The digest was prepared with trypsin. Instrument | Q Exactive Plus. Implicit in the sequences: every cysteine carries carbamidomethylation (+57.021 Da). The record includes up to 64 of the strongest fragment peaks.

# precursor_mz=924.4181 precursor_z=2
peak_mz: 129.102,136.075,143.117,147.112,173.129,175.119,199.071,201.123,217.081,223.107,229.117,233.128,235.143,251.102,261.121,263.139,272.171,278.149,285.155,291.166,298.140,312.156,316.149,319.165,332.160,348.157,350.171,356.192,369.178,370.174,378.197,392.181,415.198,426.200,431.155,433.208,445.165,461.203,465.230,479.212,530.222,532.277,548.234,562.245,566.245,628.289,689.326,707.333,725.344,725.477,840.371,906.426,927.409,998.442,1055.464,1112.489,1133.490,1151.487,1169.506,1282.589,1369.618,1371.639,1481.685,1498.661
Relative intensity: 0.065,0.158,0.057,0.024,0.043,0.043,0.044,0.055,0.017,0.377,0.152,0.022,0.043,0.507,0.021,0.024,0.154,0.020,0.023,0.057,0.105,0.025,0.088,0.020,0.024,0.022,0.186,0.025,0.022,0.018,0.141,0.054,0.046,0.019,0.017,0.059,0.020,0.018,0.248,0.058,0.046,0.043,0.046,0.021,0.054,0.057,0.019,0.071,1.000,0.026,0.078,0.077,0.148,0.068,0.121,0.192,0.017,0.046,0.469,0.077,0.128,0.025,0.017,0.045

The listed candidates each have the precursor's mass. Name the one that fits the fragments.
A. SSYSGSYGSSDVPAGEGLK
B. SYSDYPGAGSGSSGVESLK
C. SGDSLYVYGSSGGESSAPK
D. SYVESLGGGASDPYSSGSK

D, that is, SYVESLGGGASDPYSSGSK. Tally of matched b and y ions: 1 for A, 2 for B, 2 for C and 19 for D.

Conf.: 99%
What each peak is: {"129.102": "y1-H2O", "136.075": "imm. Y", "147.112": "y1", "173.129": "int SL-CO", "199.071": "int ES-H2O", "201.123": "int SL", "217.081": "int ES", "223.107": "a2", "229.117": "int VE", "233.128": "int PY-CO", "235.143": "int YV-CO", "251.102": "b2", "261.121": "int PY", "263.139": "int YV", "285.155": "int LGGG", "291.166": "y3", "298.140": "int VES-H2O", "316.149": "int VES", "332.160": "b3-H2O", "348.157": "int PYS", "350.171": "b3", "378.197": "y4", "392.181": "int YVE", "461.203": "b4-H2O", "465.230": "y5", "479.212": "b4", "548.234": "b5-H2O", "566.245": "b5", "628.289": "y6", "707.333": "y7-H2O", "725.344": "y7", "840.371": "y8", "927.409": "y9", "998.442": "y10", "1055.464": "y11", "1112.489": "y12", "1151.487": "y13-H2O", "1169.506": "y13", "1282.589": "y14", "1369.618": "y15", "1498.661": "y16"}